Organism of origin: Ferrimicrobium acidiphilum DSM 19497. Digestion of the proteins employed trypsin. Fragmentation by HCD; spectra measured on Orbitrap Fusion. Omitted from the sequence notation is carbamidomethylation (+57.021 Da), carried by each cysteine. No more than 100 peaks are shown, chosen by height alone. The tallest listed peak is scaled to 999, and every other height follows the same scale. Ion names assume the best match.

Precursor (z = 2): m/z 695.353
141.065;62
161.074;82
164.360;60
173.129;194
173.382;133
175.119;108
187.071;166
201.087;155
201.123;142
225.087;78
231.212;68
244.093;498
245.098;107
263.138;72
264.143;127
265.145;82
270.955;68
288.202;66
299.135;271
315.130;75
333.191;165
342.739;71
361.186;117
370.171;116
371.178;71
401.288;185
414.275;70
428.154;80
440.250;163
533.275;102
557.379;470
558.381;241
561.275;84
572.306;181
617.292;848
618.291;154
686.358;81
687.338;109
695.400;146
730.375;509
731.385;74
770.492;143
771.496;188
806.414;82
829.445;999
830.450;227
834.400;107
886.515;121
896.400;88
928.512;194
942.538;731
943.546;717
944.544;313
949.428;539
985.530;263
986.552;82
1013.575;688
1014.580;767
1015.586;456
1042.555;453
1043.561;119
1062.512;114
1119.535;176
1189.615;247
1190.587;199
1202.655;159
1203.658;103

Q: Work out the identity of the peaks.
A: 175.119 y1 | 201.087 b2 | 361.186 internal FGGV | 533.275 a6 | 561.275 b6 | 617.292 y5 | 618.291 y5 iso1 | 686.358 p-H2O++ | 730.375 y6 | 731.385 y6 iso1 | 829.445 y7 | 830.450 y7 iso1 | 928.512 y8 | 985.530 y9 | 1042.555 y10 | 1043.561 y10 iso1 | 1189.615 y11

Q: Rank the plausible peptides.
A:
1) AEFGGVVLPSEER 0.99